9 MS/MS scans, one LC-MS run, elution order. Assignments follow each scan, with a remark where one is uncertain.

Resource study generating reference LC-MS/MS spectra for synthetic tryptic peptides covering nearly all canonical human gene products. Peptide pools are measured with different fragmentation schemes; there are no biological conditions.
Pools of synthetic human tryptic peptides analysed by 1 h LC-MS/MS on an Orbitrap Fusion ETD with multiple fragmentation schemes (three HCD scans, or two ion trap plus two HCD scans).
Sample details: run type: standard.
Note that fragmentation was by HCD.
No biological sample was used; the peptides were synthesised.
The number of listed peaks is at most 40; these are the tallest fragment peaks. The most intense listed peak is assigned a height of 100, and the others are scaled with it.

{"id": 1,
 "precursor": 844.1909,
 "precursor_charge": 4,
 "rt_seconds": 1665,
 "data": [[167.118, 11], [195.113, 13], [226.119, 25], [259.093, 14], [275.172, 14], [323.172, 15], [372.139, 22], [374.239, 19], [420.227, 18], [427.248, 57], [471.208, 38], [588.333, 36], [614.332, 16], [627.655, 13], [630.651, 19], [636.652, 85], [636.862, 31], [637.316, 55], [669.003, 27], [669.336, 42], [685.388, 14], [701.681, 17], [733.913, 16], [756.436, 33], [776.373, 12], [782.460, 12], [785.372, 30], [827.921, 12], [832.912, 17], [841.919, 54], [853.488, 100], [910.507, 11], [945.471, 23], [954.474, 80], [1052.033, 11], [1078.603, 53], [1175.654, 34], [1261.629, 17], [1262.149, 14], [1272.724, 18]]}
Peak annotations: 756.44 y7; 853.49 y8; 427.25 y8++; 1078.60 y10; 1175.65 y11; 588.33 y11++; 1272.72 y12; 636.86 y12++; 685.39 y13++; 733.91 y14++; 785.37 b13++; 841.92 b14++; 954.47 b16++; 636.65 b16+++; 669.00 b17+++; 776.37 b13-H2O++; 832.91 b14-H2O++; 945.47 b16-H2O++; 167.12 internal PP-CO; 195.11 internal PP; 226.12 internal QP; 323.17 internal PQP; 420.23 internal PQPP; 614.33 internal PQPPPP; 669.34 b17+++ 13C
Top candidate: ELGDHHRQPQPHHLPQPPPPPQPPATLQAR
P(correct): 0.90

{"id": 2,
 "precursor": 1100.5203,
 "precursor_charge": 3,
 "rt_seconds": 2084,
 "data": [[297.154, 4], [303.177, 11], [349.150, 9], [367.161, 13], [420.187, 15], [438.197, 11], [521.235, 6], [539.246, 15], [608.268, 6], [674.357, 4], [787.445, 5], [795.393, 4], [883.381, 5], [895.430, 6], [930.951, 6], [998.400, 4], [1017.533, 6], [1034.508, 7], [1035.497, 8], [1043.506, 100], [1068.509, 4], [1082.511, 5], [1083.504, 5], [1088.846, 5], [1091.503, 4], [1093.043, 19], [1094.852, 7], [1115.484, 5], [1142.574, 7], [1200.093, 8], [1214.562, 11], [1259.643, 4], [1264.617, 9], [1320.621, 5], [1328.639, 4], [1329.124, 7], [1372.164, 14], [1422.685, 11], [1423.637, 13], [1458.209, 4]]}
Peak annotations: 303.18 y2; 674.36 y5; 787.45 y6; 1017.53 y8; 1259.64 y10; 795.39 y13++; 895.43 y15++; 930.95 y16++; 1043.51 y18++; 1093.04 y19++; 1142.57 y20++; 1200.09 y21++; 1264.62 y22++; 1328.64 y23++; 1372.16 y24++; 1422.69 y25++; 1458.21 y26++; 1115.48 b11; 1214.56 b12; 1034.51 y18-H2O++; 367.16 b4-H2O; 438.20 b5-H2O; 539.25 b6-H2O; 883.38 b9-H2O; 998.40 b10-H2O; 1094.85 precursor-NH3+++; 297.15 internal PQA
Top candidate: EPGTATSQEDVVPQAAENSELETEIQKDQR
P(correct): 0.99

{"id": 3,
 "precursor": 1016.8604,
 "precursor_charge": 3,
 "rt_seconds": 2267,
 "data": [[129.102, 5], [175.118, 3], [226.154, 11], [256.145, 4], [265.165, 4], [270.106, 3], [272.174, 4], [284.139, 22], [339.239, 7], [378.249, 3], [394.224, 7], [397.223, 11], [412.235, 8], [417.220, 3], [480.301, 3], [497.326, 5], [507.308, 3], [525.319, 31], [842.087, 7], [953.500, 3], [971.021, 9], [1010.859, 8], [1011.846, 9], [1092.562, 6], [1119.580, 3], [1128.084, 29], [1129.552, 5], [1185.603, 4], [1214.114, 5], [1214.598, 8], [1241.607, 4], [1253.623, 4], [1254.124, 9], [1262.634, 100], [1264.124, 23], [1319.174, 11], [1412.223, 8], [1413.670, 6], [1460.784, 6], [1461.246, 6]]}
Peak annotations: 175.12 y1; 417.22 y4; 971.02 y19++; 1092.56 y22++; 1128.08 y23++; 1185.60 y24++; 1214.11 y25++; 1262.63 y26++; 1319.17 y27++; 1412.22 y28++; 226.15 b2; 412.24 b3; 525.32 b4; 1241.61 y12-NH3; 1119.58 y23-NH3++; 1253.62 y26-H2O++; 1254.12 y26-NH3++; 394.22 b3-H2O; 507.31 b4-H2O; 497.33 a4; 1010.86 precursor-H2O+++; 256.15 internal PW-CO; 284.14 internal PW; 397.22 internal PWL
Top candidate: KPWLPGDAGGESAQLLAVQAQAGTERGQGR
P(correct): 0.90

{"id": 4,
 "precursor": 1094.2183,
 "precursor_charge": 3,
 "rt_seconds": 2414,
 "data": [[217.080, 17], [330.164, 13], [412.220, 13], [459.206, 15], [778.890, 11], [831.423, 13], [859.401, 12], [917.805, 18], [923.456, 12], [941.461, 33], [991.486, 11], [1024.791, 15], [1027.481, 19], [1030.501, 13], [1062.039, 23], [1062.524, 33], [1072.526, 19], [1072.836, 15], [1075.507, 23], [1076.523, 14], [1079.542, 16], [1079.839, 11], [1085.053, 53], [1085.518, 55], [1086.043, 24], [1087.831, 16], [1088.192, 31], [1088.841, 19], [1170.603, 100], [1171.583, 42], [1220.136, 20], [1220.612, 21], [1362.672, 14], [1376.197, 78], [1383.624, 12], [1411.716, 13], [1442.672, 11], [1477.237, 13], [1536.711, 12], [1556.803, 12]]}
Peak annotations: 1556.80 y14; 778.89 y14++; 1170.60 y21++; 1220.14 y22++; 1376.20 y25++; 1411.72 y26++; 217.08 b2; 330.16 b3; 459.21 b4; 941.46 b9; 923.46 b9-H2O; 1088.19 precursor-H2O+++; 412.22 internal PSQV
Top candidate: SELEAPSQVPC(+57.02)TIQLAPSGC(+57.02)NRQALPLSEK
P(correct): 0.60

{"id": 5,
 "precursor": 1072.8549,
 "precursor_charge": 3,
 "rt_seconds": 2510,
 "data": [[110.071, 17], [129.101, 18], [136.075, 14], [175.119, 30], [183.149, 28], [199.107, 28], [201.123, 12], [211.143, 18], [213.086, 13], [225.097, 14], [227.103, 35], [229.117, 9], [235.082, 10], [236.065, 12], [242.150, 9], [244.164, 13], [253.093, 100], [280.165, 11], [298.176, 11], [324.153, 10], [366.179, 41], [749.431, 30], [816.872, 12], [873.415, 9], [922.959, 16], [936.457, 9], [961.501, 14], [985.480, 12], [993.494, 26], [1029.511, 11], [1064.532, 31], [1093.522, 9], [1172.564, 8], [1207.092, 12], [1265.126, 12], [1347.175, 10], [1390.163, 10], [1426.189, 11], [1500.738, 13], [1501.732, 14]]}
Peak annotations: 175.12 y1; 993.49 y18++; 1064.53 y20++; 1207.09 y23++; 1426.19 y27++; 253.09 b2; 366.18 b3; 936.46 y17-NH3++; 235.08 b2-H2O; 225.10 a2; 183.15 internal LP-CO; 199.11 internal PE-CO; 201.12 internal DL-CO; 211.14 internal LP; 213.09 internal PD; 227.10 internal PE; 229.12 internal DL; 324.15 internal PEP; 110.07 immonium H
Top candidate: DHLPEPDLGDAAPPGSPSSFWTSGLPRQER
P(correct): 0.60

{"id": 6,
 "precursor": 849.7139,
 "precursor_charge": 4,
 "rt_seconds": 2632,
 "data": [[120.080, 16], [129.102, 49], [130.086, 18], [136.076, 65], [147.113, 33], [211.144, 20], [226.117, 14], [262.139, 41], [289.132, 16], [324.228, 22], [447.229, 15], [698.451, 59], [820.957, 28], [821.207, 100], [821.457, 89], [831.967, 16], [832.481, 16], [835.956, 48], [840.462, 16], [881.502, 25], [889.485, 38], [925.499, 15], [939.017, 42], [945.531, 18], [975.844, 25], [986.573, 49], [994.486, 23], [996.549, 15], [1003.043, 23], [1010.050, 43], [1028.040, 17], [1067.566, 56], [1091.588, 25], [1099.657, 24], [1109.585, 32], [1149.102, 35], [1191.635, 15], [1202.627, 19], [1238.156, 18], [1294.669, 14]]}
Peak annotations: 147.11 y1; 262.14 y2; 698.45 y6; 986.57 y8; 1099.66 y9; 820.96 y29++++; 889.49 b17++; 939.02 b18++; 1003.04 b19++; 1067.57 b20++; 1149.10 b21++; 129.10 y1-H2O; 130.09 y1-NH3; 324.23 internal PLL; 136.08 immonium Y; 821.21 y29++++ 13C; 821.46 y29++++ 13C2
Top candidate: DPSDIRLAGTLQSRPAVVQEYIC(+57.02)KPLLIDK
P(correct): 0.90

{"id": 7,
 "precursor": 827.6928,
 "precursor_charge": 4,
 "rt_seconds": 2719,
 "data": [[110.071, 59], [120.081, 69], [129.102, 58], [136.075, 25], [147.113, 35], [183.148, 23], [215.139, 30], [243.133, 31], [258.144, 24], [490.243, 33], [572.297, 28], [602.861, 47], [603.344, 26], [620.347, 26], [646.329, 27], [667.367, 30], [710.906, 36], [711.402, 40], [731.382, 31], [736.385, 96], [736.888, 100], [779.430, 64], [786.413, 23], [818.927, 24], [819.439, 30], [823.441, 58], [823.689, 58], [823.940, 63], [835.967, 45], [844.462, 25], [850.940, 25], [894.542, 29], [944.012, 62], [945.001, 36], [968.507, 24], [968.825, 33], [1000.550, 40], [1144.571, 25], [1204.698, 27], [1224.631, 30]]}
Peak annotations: 147.11 y1; 894.54 y8; 1204.70 y11; 602.86 y11++; 710.91 y13++; 779.43 y14++; 835.97 y15++; 944.01 y17++; 1000.55 y18++; 667.37 y18+++; 620.35 b5; 129.10 y1-H2O; 258.14 y2-NH3; 490.24 b4-NH3; 731.38 b7-NH3; 844.46 b8-NH3; 1144.57 b11-NH3; 572.30 b11-H2O++; 646.33 b12-NH3++; 823.44 precursor-NH3++++; 215.14 internal LT; 110.07 immonium H; 120.08 immonium F; 711.40 y13++ 13C; 823.69 precursor-NH3++++ 13C; 823.94 precursor-NH3++++ 13C2
Top candidate: QQLHLGALGENFLTDLHSEPGRPPLAQIQK
P(correct): 0.90

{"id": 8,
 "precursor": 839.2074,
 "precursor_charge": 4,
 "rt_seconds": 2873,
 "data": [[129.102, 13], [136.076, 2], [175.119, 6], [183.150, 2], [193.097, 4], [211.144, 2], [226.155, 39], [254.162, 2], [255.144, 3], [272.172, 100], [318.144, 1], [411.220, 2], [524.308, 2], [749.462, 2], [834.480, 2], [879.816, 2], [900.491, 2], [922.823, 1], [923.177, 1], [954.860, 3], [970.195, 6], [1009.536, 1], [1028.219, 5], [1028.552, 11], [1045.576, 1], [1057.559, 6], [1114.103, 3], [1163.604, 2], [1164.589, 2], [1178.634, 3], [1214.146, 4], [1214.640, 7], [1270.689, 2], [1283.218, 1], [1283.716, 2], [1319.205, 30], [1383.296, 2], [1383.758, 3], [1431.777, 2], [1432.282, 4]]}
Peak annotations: 175.12 y1; 272.17 y2; 970.20 y26+++; 318.14 b3; 1028.22 b28+++; 254.16 y2-H2O; 255.14 y2-NH3; 1163.60 y10-H2O; 1164.59 y10-NH3; 1028.55 b19-H2O++; 193.10 a2; 183.15 internal PL-CO; 211.14 internal PL; 226.16 internal PK; 411.22 internal PLAE; 524.31 internal PLAEL; 136.08 immonium Y
Top candidate: GYPKPLAELPGRPPIFWPGVVQGAPWRDPR
P(correct): 0.60

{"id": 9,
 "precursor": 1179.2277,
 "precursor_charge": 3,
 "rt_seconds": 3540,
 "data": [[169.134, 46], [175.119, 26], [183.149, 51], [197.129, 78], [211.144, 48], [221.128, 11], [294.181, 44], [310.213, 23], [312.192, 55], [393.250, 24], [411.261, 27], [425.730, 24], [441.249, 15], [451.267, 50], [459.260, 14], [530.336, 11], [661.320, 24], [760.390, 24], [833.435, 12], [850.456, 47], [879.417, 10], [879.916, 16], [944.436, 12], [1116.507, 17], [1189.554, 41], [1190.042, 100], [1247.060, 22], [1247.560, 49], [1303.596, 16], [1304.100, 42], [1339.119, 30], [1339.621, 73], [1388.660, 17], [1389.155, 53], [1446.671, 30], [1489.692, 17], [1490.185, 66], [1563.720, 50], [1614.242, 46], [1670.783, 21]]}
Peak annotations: 175.12 y1; 451.27 y3; 850.46 y6; 425.73 y6++; 879.42 y13++; 1247.06 y19++; 1303.60 y20++; 1339.12 y21++; 1388.66 y22++; 1489.69 y24++; 197.13 b2; 310.21 b3; 411.26 b4; 760.39 b7; 833.44 y6-NH3; 393.25 b4-H2O; 169.13 a2; 294.18 internal PLT-H2O; 312.19 internal PLT; 459.26 internal PLTF; 661.32 internal PLTFSD; 879.92 y13++ 13C; 1247.56 y19++ 13C; 1304.10 y20++ 13C; 1339.62 y21++ 13C; 1389.16 y22++ 13C
Top candidate: VPLTFSDVAIDFSQEEWEYLNSDQRDLYR
P(correct): 0.90